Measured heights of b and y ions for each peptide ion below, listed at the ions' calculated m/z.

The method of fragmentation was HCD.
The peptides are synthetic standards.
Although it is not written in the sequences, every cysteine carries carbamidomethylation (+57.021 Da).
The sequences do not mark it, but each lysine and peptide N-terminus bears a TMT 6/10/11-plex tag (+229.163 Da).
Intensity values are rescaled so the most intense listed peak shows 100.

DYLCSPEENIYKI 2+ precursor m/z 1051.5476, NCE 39
BEGIN PEAKS
345.197;100 [b1]
489.360;35 [y2]
508.260;65 [b2]
621.345;47 [b3]
652.423;40 [y3]
765.507;8 [y4]
781.375;44 [b4]
868.407;34 [b5]
879.550;11 [y5]
986.000;5 [b12++]
1008.593;4 [y6]
1094.503;9 [b7]
1137.635;4 [y7]
1223.545;14 [b8]
1234.688;16 [y8]
1337.588;15 [b9]
1481.751;5 [y10]
END PEAKS

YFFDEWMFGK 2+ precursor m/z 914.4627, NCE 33
BEGIN PEAKS
376.276;30 [y1]
393.234;93 [b1]
433.297;72 [y2]
540.302;53 [b2]
580.366;69 [y3]
687.370;23 [b3]
711.406;47 [y4]
802.397;100 [b4]
897.485;47 [y5]
931.440;53 [b5]
1026.528;55 [y6]
1117.519;28 [b6]
1141.555;20 [y7]
1248.560;24 [b7]
1288.623;21 [y8]
1395.628;13 [b8]
1435.692;26 [y9]
1452.650;5 [b9]
END PEAKS

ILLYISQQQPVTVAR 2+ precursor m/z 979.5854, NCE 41
BEGIN PEAKS
175.119;31 [y1]
246.156;6 [y2]
343.254;100 [b1]
345.224;6 [y3]
446.272;9 [y4]
456.338;87 [b2]
545.341;3 [y5]
569.422;65 [b3]
642.393;22 [y6]
732.486;46 [b4]
770.452;8 [y7]
845.570;20 [b5]
898.510;7 [y8]
932.602;9 [b6]
1026.569;6 [y9]
1060.660;4 [b7]
1113.601;23 [y10]
1188.719;3 [b8]
1226.685;14 [y11]
1316.778;2 [b9]
1389.749;18 [y12]
1502.833;13 [y13]
1615.917;11 [y14]
END PEAKS

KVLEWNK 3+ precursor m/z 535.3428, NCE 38
BEGIN PEAKS
294.218;50 [b1++]
338.703;2 [y3++]
343.752;76 [b2++]
376.276;40 [y1]
400.294;69 [b3++]
464.815;100 [b4++]
490.319;51 [y2]
557.855;19 [b5++]
587.428;15 [b1]
614.876;19 [b6++]
676.398;48 [y3]
686.497;6 [b2]
799.581;7 [b3]
805.441;26 [y4]
918.525;17 [y5]
928.623;13 [b4]
1017.593;10 [y6]
1114.703;2 [b5]
1228.745;3 [b6]
END PEAKS

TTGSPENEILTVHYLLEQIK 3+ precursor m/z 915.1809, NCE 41
BEGIN PEAKS
331.218;15 [b1]
376.276;81 [y1]
432.266;12 [b2]
489.287;15 [b3]
489.360;36 [y2]
576.319;100 [b4]
617.418;34 [y3]
746.461;32 [y4]
802.414;55 [b6]
804.925;5 [b13++]
859.545;34 [y5]
916.457;28 [b7]
972.629;25 [y6]
1045.500;81 [b8]
1135.692;16 [y7]
1158.584;21 [b9]
1271.668;8 [b10]
1372.716;5 [b11]
1471.784;3 [b12]
END PEAKS

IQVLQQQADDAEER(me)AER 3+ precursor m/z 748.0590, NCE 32
BEGIN PEAKS
175.119;47 [y1]
273.161;24 [y4++]
304.162;4 [y2]
337.683;35 [y5++]
343.254;24 [b1]
375.199;10 [y3]
437.723;100 [y7++]
471.313;26 [b2]
495.236;66 [y8++]
545.315;2 [y4]
552.749;4 [y9++]
570.381;43 [b3]
588.268;3 [y10++]
652.297;2 [y11++]
683.465;37 [b4]
780.356;2 [y13++]
811.524;26 [b5]
836.898;6 [y14++]
874.438;7 [y7]
886.432;4 [y15++]
934.489;2 [b14++]
939.582;9 [b6]
950.461;7 [y16++]
989.465;4 [y8]
1034.529;11 [b16++]
1067.641;2 [b7]
1175.529;2 [y10]
1253.705;7 [b9]
1368.732;9 [b10]
1568.812;3 [b12]
END PEAKS

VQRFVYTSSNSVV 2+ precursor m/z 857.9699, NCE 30
BEGIN PEAKS
217.155;4 [y2]
329.239;4 [b1]
457.297;1 [b2]
511.803;3 [b6++]
562.327;3 [b7++]
605.843;4 [b8++]
613.398;2 [b3]
649.359;7 [b9++]
706.380;39 [b10++]
749.896;100 [b11++]
760.467;1 [b4]
799.430;50 [b12++]
856.405;1 [y8]
859.535;6 [b5]
1022.598;4 [b6]
1123.646;2 [b7]
1210.678;2 [b8]
1297.710;2 [b9]
1386.701;2 [y12]
1411.753;3 [b10]
1498.785;3 [b11]
END PEAKS